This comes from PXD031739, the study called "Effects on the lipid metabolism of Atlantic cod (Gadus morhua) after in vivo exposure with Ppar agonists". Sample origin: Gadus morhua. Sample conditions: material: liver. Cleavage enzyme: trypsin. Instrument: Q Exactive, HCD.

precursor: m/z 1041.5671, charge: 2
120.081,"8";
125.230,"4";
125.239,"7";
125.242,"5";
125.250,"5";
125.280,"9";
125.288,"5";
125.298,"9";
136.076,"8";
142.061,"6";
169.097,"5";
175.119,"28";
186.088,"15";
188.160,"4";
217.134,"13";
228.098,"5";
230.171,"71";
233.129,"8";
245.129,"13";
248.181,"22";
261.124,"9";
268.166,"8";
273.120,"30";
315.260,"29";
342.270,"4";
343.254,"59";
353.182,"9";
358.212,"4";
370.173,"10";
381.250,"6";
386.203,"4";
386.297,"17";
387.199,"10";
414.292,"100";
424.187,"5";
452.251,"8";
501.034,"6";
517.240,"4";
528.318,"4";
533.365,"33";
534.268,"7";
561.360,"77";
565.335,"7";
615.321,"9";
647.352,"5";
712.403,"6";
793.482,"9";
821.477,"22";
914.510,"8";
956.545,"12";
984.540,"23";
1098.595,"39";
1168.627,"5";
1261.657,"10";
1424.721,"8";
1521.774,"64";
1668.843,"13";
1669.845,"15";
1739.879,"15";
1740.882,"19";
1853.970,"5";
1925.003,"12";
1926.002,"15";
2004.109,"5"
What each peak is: 120.081 (immonium F), 136.076 (immonium Y), 169.097 (internal-PA), 175.119 (y1), 217.134 (internal-FP-CO), 230.171 (whole tag), 233.129 (internal-PY-CO), 245.129 (internal-FP), 261.124 (internal-PY), 268.166 (internal-PAV), 273.120 (y2-NH3), 315.260 (a1), 343.254 (b1), 353.182 (internal-PSPA), 358.212 (internal-LFP), 370.173 (y3-NH3), 381.250 (internal-PAVL), 386.297 (a2), 387.199 (y3), 414.292 (b2), 424.187 (internal-PYY), 452.251 (internal-PSPAV), 517.240 (y4-NH3), 528.318 (internal-PAVLF), 533.365 (a3), 534.268 (y4), 561.360 (b3), 565.335 (internal-PSPAVL), 647.352 (y5), 793.482 (a5), 821.477 (b5), 914.510 (y8), 956.545 (a6), 984.540 (b6), 1098.595 (y10), 1168.627 (b8), 1261.657 (y11), 1424.721 (y12), 1521.774 (y13), 1668.843 (y14), 1669.845 (y14 M+1), 1739.879 (y15), 1740.882 (y15 M+1)
Rank 1: [TMT6plex]-LAFPYYPSPAVLFPDR
How sure: 0.99
Competing matches: none
Formula: C100[13C]4H149N20[15N]O24 | Error: +0.4 ppm | Bond coverage: 11 of 15 | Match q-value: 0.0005 | Protein: Heterochromatin protein 1-binding protein 3 (HP1BP3, A0A8C5CU76) | Protein's organism: Gadus morhua | Order not shown by the fragments: P7-S8, P9-V11, P14-D15